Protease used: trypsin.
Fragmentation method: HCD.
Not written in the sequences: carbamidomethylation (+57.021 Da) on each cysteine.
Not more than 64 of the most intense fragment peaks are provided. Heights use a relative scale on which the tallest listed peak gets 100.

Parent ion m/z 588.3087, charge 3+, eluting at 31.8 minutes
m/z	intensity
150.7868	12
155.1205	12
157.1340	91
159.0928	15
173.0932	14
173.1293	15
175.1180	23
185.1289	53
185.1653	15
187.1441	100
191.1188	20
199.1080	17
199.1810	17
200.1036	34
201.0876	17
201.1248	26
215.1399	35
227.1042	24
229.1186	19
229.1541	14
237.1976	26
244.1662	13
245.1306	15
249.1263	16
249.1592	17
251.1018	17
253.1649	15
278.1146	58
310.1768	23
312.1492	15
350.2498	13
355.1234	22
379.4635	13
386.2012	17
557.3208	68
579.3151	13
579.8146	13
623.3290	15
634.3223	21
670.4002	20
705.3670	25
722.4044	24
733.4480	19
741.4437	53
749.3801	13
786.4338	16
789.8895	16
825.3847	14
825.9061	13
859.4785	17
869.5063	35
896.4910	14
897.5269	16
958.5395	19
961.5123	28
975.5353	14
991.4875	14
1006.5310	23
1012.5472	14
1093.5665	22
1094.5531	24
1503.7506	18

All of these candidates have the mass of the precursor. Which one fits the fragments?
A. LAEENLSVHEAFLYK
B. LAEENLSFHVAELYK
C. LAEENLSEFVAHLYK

The answer is B. b and y ions matched: 5 for A, 8 for B and 5 for C.

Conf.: 99%
Peak identities: 157.13 [a2] | 185.13 [b2] | 310.18 [y2] | 623.33 [y5] | 722.40 [y6] | 789.89 [y13^2] | 859.48 [y7] | 1006.53 [y8] | 1093.57 [y9]